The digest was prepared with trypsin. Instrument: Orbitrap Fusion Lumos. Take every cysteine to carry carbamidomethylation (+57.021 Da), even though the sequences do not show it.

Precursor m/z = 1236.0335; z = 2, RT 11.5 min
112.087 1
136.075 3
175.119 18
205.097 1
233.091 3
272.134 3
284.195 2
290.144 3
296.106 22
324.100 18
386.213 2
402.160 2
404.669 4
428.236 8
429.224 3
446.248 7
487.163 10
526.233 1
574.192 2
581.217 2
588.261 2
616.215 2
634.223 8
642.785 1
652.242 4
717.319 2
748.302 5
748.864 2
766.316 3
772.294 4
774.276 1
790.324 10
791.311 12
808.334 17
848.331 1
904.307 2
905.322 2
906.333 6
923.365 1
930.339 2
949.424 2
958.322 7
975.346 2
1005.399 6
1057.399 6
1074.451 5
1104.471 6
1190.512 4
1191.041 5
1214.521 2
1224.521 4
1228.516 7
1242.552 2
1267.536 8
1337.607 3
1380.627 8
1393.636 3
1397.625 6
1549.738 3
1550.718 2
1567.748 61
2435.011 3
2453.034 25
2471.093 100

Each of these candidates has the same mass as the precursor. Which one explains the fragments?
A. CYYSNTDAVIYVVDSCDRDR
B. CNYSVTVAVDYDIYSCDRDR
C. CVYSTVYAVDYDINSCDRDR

Answer: A

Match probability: 0.99
Peak annotations: y13 (1567.748), a2 (296.106), y1 (175.119), b2 (324.100), y6 (808.334), y6-NH3 (791.311), b3 (487.163), y6-H2O (790.324), y3-H2O (428.236), y11-NH3 (1380.627), y10-NH3 (1267.536), y3 (446.248), b8-NH3 (958.322), y9-NH3 (1104.471), b9-NH3 (1057.399), y7-NH3 (906.333), y8-NH3 (1005.399), y11 (1397.625), y3-NH3 (429.224), immonium Y (136.075), y13-H2O (1549.738), y2-H2O (272.134), y2 (290.144), b8 (975.346), int. NTDA (402.160), y13-NH3 (1550.718), b4 (574.192), b7 (904.307), y12²⁺ (748.864), int. AVI (284.195), y16²⁺ (949.424), y10²⁺ (642.785), y7 (923.365), immonium R-NH3 (112.087)